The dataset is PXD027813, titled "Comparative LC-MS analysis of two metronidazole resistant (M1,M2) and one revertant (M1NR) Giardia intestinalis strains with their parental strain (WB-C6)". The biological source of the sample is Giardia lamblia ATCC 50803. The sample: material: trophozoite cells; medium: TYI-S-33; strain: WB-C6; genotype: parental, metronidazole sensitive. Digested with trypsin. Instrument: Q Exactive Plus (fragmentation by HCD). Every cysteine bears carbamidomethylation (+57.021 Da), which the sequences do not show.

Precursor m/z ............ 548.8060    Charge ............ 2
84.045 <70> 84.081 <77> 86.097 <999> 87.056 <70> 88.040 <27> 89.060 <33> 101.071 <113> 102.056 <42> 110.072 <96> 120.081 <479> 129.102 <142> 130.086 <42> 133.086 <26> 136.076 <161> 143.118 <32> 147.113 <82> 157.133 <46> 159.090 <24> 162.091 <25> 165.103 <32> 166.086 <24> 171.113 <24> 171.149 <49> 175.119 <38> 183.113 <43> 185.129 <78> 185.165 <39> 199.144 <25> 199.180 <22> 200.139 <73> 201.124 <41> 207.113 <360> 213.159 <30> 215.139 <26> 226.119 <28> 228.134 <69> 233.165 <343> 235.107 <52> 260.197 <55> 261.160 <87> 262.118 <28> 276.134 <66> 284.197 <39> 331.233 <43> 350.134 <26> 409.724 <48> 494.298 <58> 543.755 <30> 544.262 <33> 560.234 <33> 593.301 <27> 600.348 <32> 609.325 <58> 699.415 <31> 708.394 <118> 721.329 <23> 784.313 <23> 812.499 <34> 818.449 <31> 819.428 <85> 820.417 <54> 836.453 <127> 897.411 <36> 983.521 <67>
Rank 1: IFQVDYALK
ID confidence: 99%
Modifications: none | Theoretical neutral mass: 1095.5964 Da | Mass error: +0.9 ppm | Share of listed intensity explained: 77% | Bond coverage: 8 of 8 | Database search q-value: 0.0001 | Precursor neutral mass: 1095.597 Da | Stretches of unproven order: none
Marked peaks:
immonium Q-17 84.05
immonium K-17 84.08
immonium L/I 86.10
immonium D 88.04
immonium Q 101.07
immonium F 120.08
y1-18 129.10
y1-17 130.09
immonium Y 136.08
y1 147.11
internal AL-28 157.13
internal AL 185.13
internal QV-28 200.14
internal YA-28 207.11
internal QV 228.13
a2 233.17
internal YA 235.11
y2 260.20
b2 261.16
internal FQ 276.13
y3 331.23
internal DYA 350.13
y7-18(2+) 409.72
y4 494.30
y5 609.33
y6 708.39
y7-18 818.45
y7-17 819.43
y7 836.45
y8 983.52